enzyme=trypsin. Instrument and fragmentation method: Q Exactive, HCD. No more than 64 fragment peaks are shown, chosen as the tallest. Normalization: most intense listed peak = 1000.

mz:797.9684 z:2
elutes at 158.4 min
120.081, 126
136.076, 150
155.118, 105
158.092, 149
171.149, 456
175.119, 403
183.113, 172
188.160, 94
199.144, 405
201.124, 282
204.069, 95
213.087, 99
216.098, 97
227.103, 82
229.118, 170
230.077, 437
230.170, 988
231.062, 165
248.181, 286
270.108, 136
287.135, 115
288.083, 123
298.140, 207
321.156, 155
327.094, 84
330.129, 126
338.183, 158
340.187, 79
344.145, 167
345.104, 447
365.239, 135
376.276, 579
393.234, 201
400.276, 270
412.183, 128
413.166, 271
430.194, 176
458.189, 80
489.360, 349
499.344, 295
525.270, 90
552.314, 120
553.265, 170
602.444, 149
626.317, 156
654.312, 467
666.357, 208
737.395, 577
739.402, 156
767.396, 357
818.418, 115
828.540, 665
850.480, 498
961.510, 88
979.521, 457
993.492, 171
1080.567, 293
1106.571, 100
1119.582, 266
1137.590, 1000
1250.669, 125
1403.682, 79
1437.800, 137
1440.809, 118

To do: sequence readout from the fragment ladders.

A precursor at m/z 797.9684 with charge 2+ means a neutral mass of 1593.922 Da.

y-ion ladder, read starting at the C-terminus, from H2O plus a proton (19.018):
y1 376.276: +357.258 = K(+229.16)
y2 489.360: +113.084 = L/I
y3 602.444: +113.084 = L/I
y5 828.540: +226.096 = maybe E + P; order not shown
From the last y ion up to MH+: 766.39 = unidentified residues

From the N-terminus, the b series, with one proton (1.007) as its origin:
b1 393.234: +392.227 = Y with the terminal +229.16
b2 553.265: +160.031 = C(+57.02)
b3 654.312: +101.047 = T
b4 767.396: +113.084 = L/I
b6 993.492: +226.096 = maybe E + P; order not shown
b7 1106.571: +113.079 = L/I
From the final b ion to the whole peptide (MH+ minus water): 470.35 = maybe K(+229.16) + L/I; order not shown

From these steps alone: [+229.1629]-YC[+57.0215]TL[226.096 Da]LLK[+229.1629]. Leu and Ile weigh the same, so both are written L.

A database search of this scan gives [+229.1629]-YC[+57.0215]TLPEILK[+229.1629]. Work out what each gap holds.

PE weighs 226.095, for the gap of 226.096.
The whole peptide comes to 1593.921 Da, against 1593.922 measured.

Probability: 99%
Interpreted peaks:
mz,ion
376.276,y(1)
489.360,y(2)
602.444,y(3)
828.540,y(5)
393.234,b(1)
553.265,b(2)
654.312,b(3)
767.396,b(4)
993.492,b(6)
1106.571,b(7)
365.239,a(1)
525.270,a(2)
626.317,a(3)
739.402,a(4)
340.187,int LPE
136.076,Y immonium
230.170,intact tag